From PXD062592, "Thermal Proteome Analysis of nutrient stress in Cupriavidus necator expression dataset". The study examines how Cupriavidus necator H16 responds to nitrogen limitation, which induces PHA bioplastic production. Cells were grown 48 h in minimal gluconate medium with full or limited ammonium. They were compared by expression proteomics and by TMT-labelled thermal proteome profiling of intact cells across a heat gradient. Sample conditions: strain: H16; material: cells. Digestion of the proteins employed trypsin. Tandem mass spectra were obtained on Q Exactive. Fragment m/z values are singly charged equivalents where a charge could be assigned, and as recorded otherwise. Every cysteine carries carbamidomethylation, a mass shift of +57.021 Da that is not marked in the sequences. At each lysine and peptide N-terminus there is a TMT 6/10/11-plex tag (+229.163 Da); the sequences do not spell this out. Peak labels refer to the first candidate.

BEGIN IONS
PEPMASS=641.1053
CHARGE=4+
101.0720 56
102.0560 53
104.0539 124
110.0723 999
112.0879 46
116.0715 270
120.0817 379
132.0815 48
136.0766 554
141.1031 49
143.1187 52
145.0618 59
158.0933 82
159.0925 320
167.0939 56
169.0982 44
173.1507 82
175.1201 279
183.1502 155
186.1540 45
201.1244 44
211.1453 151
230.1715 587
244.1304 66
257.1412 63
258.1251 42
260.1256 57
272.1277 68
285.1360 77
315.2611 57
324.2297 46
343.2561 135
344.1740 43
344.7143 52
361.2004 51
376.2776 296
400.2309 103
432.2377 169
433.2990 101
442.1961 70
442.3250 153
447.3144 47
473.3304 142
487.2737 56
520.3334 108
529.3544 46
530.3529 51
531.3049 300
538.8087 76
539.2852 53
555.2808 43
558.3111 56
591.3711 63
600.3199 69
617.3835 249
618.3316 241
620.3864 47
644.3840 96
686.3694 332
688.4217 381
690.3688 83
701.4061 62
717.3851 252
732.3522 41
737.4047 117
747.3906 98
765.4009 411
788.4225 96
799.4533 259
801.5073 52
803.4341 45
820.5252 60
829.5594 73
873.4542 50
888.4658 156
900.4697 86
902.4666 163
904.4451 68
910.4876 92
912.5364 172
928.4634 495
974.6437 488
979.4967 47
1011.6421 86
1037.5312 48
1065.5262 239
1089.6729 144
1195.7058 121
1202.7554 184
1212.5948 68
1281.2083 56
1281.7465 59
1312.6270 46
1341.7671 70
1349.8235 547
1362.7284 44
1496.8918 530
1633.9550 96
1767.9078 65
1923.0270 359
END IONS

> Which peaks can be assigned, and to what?
Imm-E = 102.06; Imm-H = 110.07; Imm-F = 120.08; Imm-Y = 136.08; internal-SG = 145.06; whole tag = 230.17; internal-HF-CO = 257.14; internal-TAS = 260.13; internal-HF = 285.14; y1 = 376.28; y2 = 433.30; y3 = 520.33; b3 = 531.30; b4-H2O = 600.32; y4 = 617.38; b4 = 618.33; a5 = 737.40; b5-H2O = 747.39; b5 = 765.40; a6 = 900.47; b6 = 928.46; y5 = 974.64; a7 = 1037.53; b7 = 1065.53; y6 = 1089.67; y7 = 1202.76; b8 = 1212.59; precursor 2+ = 1281.21; y8 = 1349.82; y9 = 1496.89; y10 = 1633.96

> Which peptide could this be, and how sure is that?
ETASFYHFFLDKPSGK (99%)

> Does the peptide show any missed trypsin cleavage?
The peptide contains none.

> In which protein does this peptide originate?
NAD-reducing hydrogenase HoxS subunit alpha (hoxF, P22317), residues 54 to 69.

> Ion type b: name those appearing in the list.
b3, b4, b5, b6, b7 and b8.